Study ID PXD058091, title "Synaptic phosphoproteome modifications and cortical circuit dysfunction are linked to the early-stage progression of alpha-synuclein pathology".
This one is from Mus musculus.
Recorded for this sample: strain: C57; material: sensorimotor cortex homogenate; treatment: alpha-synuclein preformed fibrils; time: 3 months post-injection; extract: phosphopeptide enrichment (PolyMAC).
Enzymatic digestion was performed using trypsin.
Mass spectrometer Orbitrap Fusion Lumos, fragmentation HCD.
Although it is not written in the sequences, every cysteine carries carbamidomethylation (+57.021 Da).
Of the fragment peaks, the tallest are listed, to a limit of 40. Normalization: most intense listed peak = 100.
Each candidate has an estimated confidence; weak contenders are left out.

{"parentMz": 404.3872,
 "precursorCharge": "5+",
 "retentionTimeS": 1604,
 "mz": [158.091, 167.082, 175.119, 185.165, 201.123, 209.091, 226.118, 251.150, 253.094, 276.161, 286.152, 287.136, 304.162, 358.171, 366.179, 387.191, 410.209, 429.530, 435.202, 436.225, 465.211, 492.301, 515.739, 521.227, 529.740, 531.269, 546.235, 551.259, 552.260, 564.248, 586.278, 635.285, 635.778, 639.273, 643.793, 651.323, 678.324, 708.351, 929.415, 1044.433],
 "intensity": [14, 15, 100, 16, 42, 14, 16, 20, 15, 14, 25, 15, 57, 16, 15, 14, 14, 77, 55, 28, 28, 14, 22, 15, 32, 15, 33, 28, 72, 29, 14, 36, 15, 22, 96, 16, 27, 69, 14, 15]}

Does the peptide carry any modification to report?
None.

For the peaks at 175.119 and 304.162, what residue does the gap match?
The peaks are 129.043 apart, matching glutamate (E) with residue mass 129.043.

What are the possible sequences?
NKDERYDHLDPAEMER, 99%

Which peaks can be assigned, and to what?
158.091 is y1-17; 175.119 is y1; 226.118 is b2-17; 251.150 is internal-HL; 253.094 is internal-DH; 286.152 is y2-18; 287.136 is y2-17; 304.162 is y2; 358.171 is b3; 366.179 is internal-DHL; 429.530 is b10^3+; 435.202 is y3; 521.227 is b8-17^2+; 529.740 is b8^2+; 546.235 is y4-18; 564.248 is y4; 586.278 is b9^2+; 635.285 is y5; 643.793 is b10^2+

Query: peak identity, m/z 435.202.
m/z 435.202 is identified as y3, representing the last 3 residues (MER), charge 1+.

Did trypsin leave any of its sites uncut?
2 missed: after K2 and R5.

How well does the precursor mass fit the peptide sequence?
The deviation from the calculated m/z of 404.3865 is +1.8 ppm.